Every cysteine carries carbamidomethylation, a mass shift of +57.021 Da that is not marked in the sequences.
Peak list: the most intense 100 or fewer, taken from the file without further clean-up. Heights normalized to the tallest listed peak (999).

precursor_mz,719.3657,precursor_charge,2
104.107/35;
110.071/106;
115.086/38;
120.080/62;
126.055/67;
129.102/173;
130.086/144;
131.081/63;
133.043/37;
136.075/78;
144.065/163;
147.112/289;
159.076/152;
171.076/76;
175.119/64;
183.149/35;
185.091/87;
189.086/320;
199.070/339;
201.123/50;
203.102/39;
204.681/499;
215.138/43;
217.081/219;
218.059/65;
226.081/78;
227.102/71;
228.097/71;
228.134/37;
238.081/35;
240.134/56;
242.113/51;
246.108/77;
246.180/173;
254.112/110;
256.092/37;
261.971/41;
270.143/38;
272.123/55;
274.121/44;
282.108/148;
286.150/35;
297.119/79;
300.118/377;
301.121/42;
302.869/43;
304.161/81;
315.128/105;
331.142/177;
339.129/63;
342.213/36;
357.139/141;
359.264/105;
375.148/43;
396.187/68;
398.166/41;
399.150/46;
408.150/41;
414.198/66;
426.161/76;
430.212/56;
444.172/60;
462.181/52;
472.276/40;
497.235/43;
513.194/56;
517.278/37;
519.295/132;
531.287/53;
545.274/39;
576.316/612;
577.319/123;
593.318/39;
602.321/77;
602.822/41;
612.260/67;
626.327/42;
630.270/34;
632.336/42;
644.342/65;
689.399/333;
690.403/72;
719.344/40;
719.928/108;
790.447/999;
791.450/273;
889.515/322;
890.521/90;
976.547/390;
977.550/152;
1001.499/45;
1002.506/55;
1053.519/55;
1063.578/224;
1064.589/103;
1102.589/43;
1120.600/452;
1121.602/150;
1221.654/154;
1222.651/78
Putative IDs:
1) DTTGSSVTLGCLVK	99%
Modified residues: only the fixed ones | Calculated monoisotopic mass: 1436.7181 Da | Error: -0.9 ppm | Share of listed intensity explained: 70% | Bond coverage: 12 of 13 | Precursor neutral mass: 1436.717 Da | Order taken from the database: D1-T2
Peak labels: 147.112: y1 | 246.180: y2 | 359.264: y3 | 519.295: y4 | 576.316: y5 | 689.399: y6 | 790.447: y7 | 889.515: y8 | 976.547: y9 | 1063.578: y10 | 1120.600: y11 | 1221.654: y12 | 217.081: b2 | 375.148: b4 | 462.181: b5 | 129.102: y1-H2O | 130.086: y1-NH3 | 1102.589: y11-H2O | 602.321: y12-H2O(2+) | 199.070: b2-H2O | 300.118: b3-H2O | 357.139: b4-H2O | 444.172: b5-H2O | 630.270: b7-H2O | 189.086: a2 | 131.081: int. TG-CO | 159.076: int. TG | 185.091: int. TT-H2O | 201.123: int. VT | 203.102: int. TT | 215.138: int. TL | 218.059: int. GC | 228.097: int. TGS-H2O | 246.108: int. TGS | 274.121: int. CL | 331.142: int. LGC | 430.212: int. GCLV | 133.043: imm C(cam) | 301.121: b3-H2O M+1 | 577.319: y5 M+1 | 602.822: y12-H2O(2+) M+1 | 690.403: y6 M+1 | 791.450: y7 M+1 | 890.521: y8 M+1 | 977.550: y9 M+1 | 1064.589: y10 M+1 | 1121.602: y11 M+1 | 1222.651: y12 M+1

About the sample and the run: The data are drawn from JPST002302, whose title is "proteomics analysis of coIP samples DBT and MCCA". Organism(s): Mus musculus. Recorded for this sample: treatment: anti-MCCA antibody pull-down. Protein digestion was performed with trypsin. Instrument = Q Exactive; fragmentation = HCD.